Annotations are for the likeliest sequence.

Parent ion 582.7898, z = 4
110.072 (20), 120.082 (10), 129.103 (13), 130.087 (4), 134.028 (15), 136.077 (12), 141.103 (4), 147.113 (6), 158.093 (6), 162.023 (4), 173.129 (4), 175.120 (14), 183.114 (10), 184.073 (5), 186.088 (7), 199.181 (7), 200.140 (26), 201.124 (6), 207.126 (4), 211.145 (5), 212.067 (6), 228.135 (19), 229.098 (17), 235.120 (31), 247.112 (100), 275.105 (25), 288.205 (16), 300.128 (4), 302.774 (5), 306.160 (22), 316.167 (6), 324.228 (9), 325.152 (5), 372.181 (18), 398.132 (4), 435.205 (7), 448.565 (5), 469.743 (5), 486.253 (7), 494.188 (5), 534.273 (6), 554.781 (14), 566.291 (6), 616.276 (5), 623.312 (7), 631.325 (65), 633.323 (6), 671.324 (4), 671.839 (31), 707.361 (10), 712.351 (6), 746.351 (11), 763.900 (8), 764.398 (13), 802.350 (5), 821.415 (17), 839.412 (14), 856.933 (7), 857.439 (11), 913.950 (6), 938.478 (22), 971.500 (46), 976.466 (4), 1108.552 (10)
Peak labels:
y1+ +R 175.120
y2+ +M 306.160
y3+ +E 435.205
y4+ +V 534.273
y5+ +P 631.325
y5++ 316.167
y6+ +D 746.351
y8+ +PK 971.500
y8++ 486.253
y9+ +H 1108.552
y9++ 554.781
y10++ +H 623.312
y11++ +P 671.839
y12++ +A 707.361
y13++ +L 763.900
y14++ +D 821.415
y15++ +A 856.933
y16++ +N 913.950
b5+ 616.276
b7+ +AD 802.350
y1-NH3+ 158.093
int. NA 186.088
int. PH-CO 207.126
int. PH 235.120
int. PHH 372.181
int. PHHPKD 712.351
immonium H 110.072
y13++ 13C 764.398
y15++ 13C 857.439
Possible identities:
* C[+57.0215]LLN[+0.9840]NADLAPHHPKDPVEMR (0.50)
* C[+57.0215]LLNN[+0.9840]ADLAPHHPKDPVEMR (0.15)
* another sequence or form (0.35)
The fragments leave the site open.
Neutral mass: 2327.130 Da

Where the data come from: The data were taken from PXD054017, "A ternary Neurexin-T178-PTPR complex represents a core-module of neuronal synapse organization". The study's record names Mus musculus and Rattus norvegicus. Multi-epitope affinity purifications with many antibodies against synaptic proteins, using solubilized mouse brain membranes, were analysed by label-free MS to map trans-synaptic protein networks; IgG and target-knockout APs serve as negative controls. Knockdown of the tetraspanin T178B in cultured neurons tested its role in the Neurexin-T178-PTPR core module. The sample was digested using trypsin. MS2 fragmentation method: HCD.